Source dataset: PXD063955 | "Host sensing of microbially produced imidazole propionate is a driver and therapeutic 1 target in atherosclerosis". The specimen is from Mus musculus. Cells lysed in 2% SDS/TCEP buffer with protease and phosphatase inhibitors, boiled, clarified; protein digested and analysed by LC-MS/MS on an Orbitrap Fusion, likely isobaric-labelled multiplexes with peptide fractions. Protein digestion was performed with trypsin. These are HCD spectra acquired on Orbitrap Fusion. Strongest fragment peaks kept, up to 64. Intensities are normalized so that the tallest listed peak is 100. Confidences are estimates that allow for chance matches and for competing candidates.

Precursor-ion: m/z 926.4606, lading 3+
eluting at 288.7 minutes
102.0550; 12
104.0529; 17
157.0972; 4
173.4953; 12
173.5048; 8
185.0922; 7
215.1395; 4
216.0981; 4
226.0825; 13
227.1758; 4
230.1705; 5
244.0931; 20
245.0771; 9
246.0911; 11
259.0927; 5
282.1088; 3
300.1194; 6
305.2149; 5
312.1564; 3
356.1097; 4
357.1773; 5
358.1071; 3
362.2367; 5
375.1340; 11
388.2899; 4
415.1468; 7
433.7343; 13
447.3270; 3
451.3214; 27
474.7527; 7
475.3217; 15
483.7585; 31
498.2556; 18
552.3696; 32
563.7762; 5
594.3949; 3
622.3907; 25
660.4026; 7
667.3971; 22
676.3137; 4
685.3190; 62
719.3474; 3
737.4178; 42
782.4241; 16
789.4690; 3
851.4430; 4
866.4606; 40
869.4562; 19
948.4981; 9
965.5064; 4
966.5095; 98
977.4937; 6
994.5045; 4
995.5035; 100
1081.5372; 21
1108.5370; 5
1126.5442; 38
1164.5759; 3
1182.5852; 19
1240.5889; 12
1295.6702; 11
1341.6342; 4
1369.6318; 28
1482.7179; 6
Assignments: y(1)+ at 451.3214; y(2)+ at 552.3696; y(3)+ at 667.3971; y(4)+ at 782.4241; y(5)+ at 869.4562; y(6)+ at 966.5095; y(6)++ at 483.7585; y(7)+ at 1081.5372; y(8)+ at 1182.5852; y(9)+ at 1295.6702; b(1)+ at 362.2367; b(2)+ at 475.3217; b(3)+ at 622.3907; b(4)+ at 737.4178; b(5)+ at 866.4606; b(6)+ at 995.5035; b(7)+ at 1126.5442; b(8)+ at 1240.5889; b(9)+ at 1369.6318; b(10)+ at 1482.7179; y(5)-H2O+ at 851.4430; y(6)-H2O+ at 948.4981; y(6)-H2O++ at 474.7527; y(8)-H2O+ at 1164.5759; b(6)-H2O+ at 977.4937; b(7)-H2O+ at 1108.5370; a(2)+ at 447.3270; a(3)+ at 594.3949; a(9)+ at 1341.6342; internal PS-CO at 157.0972; internal PS at 185.0922; internal LT at 215.1395; internal NE-CO at 216.0981; internal NE-H2O at 226.0825; internal IL at 227.1758; internal NE at 244.0931; internal DE at 245.0771; internal MN at 246.0911; internal EE at 259.0927; internal DPS-H2O at 282.1088; internal DPS at 300.1194; internal NEI at 357.1773; internal EMN at 375.1340; internal DPSD at 415.1468; immonium E at 102.0550; immonium M at 104.0529; whole tag at 305.2149
Peptide call: [TMTpro]-GLFDEEMNEILTDPSDDTK[TMTpro]
Confidence: 0.99
Elemental formula: C107[13C]14H191N23[15N]4O44S | Mass error: -0.4 ppm | Explained intensity: 83% | Bonds covered: 18 of 18 | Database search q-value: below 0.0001 | Source protein: Plectin (Plec, Q9QXS1) | Residues: 4214-4232 | Measured neutral mass: 2776.360 Da